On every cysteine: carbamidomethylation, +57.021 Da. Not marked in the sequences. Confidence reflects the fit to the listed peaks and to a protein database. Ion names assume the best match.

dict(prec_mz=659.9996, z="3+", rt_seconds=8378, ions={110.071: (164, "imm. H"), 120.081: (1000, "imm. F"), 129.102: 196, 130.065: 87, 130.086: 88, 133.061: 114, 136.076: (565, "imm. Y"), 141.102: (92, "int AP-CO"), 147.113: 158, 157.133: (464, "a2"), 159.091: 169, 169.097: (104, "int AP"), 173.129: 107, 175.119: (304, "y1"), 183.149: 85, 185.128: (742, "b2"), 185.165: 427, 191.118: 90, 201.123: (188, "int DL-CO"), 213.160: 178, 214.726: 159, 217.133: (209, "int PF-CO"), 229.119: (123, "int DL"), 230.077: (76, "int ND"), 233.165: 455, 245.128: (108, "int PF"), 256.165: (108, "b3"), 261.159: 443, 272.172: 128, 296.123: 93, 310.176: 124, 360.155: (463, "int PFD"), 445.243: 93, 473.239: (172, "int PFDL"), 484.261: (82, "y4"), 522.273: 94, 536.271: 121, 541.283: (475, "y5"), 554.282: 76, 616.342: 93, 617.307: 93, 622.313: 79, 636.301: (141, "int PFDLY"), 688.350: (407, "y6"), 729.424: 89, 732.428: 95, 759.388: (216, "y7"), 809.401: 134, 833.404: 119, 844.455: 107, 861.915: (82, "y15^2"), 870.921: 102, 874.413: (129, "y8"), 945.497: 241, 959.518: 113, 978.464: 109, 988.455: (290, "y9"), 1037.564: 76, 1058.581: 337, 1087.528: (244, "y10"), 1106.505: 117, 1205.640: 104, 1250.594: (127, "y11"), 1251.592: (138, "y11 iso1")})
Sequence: LAAPFDLYVNDAFGTAHR, 98%
Modified residues: none
Elemental formula: C91H132N24O26
Calculated mass: 1976.9745 Da
Error: +1.3 ppm
Backbone bonds with an ion: 11 of 17
Order taken from the database: L1-A2, P4-L7, T15-H17

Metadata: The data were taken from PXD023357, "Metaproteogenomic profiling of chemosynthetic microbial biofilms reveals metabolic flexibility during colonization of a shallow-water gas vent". The sample: organism: microbial mat metagenome (Epsilon- and Gammaproteobacteria); material: filamentous microbial biofilm; setting: shallow-water marine gas vent, about 3 m depth; extract: total protein, Laemmli buffer and urea, in-gel trypsin digest; method: label-free nanoLC-MS/MS, C18, Q Exactive HF, data-dependent acquisition. Proteolysis: trypsin.